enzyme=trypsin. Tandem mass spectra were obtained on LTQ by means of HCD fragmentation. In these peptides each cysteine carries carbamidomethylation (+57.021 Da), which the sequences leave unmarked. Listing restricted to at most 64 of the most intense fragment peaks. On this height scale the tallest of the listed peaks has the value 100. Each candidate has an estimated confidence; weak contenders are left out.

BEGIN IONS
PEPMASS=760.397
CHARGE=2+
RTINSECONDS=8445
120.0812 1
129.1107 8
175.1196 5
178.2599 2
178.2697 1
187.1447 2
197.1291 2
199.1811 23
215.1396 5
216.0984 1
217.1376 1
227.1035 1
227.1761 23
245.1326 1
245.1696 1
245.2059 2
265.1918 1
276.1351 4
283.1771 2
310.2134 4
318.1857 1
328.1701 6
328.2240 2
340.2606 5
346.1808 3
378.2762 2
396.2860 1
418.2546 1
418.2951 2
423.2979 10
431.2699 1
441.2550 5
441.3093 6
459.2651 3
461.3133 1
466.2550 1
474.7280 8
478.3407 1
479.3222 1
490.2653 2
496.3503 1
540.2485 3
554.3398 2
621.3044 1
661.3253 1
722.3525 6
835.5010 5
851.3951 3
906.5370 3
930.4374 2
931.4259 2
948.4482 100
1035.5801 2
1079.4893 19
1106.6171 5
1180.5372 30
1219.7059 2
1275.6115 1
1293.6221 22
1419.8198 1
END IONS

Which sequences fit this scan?
LILTMPETMSVER
Est. probability: 99%
Competing matches: -

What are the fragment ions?
y1 at 175.1196, LT-CO internal at 187.1447, LT-H2O internal at 197.1291, a2 at 199.1811, LT internal at 215.1396, PE internal at 227.1035, b2 at 227.1761, ILT-H2O internal at 310.2134, LTM-H2O internal at 328.1701, ILT internal at 328.2240, b3 at 340.2606, LTM internal at 346.1808, b4-H2O at 423.2979, b4 at 441.3093, ILTM internal at 459.2651, y8++ at 474.7280, y4 at 490.2653, y9++ at 540.2485, b5-H2O at 554.3398, y5 at 621.3044, y6 at 722.3525, y7 at 851.3951, y8-H2O at 930.4374, y8-NH3 at 931.4259, y8 at 948.4482, y9 at 1079.4893, y10 at 1180.5372, y11-H2O at 1275.6115, y11 at 1293.6221

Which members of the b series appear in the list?
b2, b3 and b4.